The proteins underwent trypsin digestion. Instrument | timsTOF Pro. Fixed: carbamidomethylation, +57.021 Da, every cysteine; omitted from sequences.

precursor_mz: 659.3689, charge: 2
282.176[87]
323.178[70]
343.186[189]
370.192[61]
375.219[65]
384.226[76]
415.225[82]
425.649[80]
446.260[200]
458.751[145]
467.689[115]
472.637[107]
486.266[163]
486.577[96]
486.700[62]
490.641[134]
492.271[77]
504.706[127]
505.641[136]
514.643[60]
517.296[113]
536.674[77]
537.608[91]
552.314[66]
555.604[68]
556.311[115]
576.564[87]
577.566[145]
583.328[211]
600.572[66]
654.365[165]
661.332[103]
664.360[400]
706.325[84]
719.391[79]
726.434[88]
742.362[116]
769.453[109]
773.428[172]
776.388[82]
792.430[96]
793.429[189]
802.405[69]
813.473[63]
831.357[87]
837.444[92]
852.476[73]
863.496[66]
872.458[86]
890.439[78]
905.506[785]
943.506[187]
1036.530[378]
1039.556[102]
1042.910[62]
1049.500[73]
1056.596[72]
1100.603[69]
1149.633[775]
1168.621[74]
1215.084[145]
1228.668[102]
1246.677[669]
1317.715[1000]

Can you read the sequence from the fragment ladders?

From precursor m/z 659.3689 and charge 2+, the neutral mass comes to 1316.723 Da.

Series: y; read from: C-terminus; start: water plus a proton (19.018):
y ion 375.219: +356.201 = an unread stretch
y ion 446.260: +71.041 = A
y ion 517.296: +71.036 = A
y ion 664.360: +147.064 = F
y ion 792.430: +128.070 = Q
y ion 905.506: +113.076 = L/I
y ion 1036.530: +131.024 = M
y ion 1149.633: +113.103 = L/I
y ion 1246.677: +97.044 = P
MH+ minus the last y ion: 71.05 = A

In the b series, reading runs from the N-terminus and begins at a proton (1.007):
b ion 282.176: +281.169 = an unread stretch
b ion 654.365: +372.189 = an unread stretch
b ion 872.458: +218.093 = a gap consistent with A + F
b ion 943.506: +71.048 = A
b ion 1056.596: +113.090 = L/I
From: last b ion; to: whole peptide (MH+ - H2O); difference: 243.12 = a gap consistent with D + K, or R + S

So far the sequence reads APLMLQFAAL[243.12], with masses in place of the unread parts. Leu and Ile weigh the same, so both are written L.

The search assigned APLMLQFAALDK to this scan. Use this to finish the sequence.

- DK: calculated 243.122, observed 243.12
The peptide's calculated mass is 1316.716 Da.

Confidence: 99%
Assignments: 282.18 b3, 375.22 y3, 446.26 y4, 517.30 y5, 583.33 internal PLMLQ, 654.37 b6, 664.36 y6, 792.43 y7, 872.46 b8, 905.51 y8, 943.51 b9, 1036.53 y9, 1039.56 b10-NH3, 1056.60 b10, 1149.63 y10, 1228.67 y11-H2O, 1246.68 y11, 1317.72 prec